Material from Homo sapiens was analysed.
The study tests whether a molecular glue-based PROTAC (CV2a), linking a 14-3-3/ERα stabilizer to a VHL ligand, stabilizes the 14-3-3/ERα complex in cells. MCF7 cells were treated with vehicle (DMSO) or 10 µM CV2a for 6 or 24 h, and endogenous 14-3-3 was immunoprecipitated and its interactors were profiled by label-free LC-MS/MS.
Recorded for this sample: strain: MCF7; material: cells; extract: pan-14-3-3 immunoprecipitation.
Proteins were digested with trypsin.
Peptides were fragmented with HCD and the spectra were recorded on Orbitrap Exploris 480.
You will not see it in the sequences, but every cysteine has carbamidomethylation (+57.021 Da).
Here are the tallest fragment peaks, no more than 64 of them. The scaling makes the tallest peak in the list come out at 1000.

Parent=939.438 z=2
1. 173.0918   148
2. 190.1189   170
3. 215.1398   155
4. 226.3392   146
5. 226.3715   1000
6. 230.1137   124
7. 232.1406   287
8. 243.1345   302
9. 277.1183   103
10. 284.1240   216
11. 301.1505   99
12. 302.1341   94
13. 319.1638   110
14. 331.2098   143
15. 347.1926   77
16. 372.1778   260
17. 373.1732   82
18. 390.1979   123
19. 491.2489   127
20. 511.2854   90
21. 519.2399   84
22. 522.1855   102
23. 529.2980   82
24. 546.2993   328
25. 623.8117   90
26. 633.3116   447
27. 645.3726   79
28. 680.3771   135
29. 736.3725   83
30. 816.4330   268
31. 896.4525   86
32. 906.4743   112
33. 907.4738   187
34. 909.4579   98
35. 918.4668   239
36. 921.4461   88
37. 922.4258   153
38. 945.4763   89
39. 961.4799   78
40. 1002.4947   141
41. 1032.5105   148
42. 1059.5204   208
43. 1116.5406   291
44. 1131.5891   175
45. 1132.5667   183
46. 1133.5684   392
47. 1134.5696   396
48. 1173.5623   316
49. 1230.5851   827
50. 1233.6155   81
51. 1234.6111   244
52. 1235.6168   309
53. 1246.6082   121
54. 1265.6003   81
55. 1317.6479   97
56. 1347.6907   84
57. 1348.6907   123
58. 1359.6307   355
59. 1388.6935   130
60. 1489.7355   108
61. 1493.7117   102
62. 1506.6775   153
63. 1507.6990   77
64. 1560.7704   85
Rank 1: LEEFEGGGGGEGNVSQVGR 99%
Elemental formula: C77H120N24O31; Bond coverage: 14 of 18; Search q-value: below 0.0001; Taxon: Homo sapiens; Precursor neutral mass: 1876.861 Da; Order not shown by the fragments: L1-E2, G12-N13, S15-Q16, G18-R19
Annotated peaks: a2 (215.1398), y2 (232.1406), b2 (243.1345), internal NVS (301.1505), y3 (331.2098), b3 (372.1778), y5 (546.2993), y6 (645.3726), y8 (816.4330), y9 (945.4763), y10 (1002.4947), y11 (1059.5204), y12 (1116.5406), y13 (1173.5623), y14 (1230.5851), y15 (1359.6307)